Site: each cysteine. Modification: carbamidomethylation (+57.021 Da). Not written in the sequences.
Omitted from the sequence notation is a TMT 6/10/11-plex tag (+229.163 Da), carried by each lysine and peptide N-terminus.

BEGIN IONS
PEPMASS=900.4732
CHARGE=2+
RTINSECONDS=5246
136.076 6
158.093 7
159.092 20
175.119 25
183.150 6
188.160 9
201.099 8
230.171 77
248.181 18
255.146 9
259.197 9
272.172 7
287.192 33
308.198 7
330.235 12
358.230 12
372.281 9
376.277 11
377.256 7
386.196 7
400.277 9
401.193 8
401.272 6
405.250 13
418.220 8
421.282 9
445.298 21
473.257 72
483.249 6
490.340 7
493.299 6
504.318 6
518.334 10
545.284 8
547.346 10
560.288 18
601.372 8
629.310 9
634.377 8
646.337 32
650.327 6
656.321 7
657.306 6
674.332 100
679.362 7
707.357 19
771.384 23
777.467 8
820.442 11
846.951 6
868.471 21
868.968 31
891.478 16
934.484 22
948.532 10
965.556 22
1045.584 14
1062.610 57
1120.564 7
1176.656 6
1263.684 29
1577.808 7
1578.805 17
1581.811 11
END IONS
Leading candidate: GADSNPPPLLTWM[Oxidation]R, 0.75; or GADSNPPPLLTW[Oxidation]MR, 0.15
Too few site-determining ions to place the modification firmly.
From protein: Myelin-associated glycoprotein (Mag, P20917); Residues: 262-275; Protein's organism: Mus musculus
Peak assignments (top candidate):
674.332	b5
230.171	cleaved tag
473.257	b3
1062.610	y9-CH4SO
287.192	b1
646.337	a5
868.968	parent-CH4SO++ iso1
1263.684	y11-CH4SO
175.119	y1
771.384	b6
965.556	y8-CH4SO
868.471	parent-CH4SO++
159.092	W immonium
560.288	b4
405.250	int. PPPL
330.235	a2
358.230	b2
518.334	int. PPPLL
421.282	int. PPLL
259.197	a1
545.284	y4-CH4SO
308.198	int. PPL
656.321	b5-H2O
158.093	y1-NH3
657.306	b5-NH3
1176.656	y10-CH4SO

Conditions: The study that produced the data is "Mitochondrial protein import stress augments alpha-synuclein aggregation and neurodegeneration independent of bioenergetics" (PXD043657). This one is from Mus musculus. Recorded for this sample: material: spinal cord, Triton X-100 insoluble fraction; extract: 0.5% Triton X-100 insoluble fraction. Proteins were subjected to digestion with trypsin. Run on Orbitrap Fusion Lumos.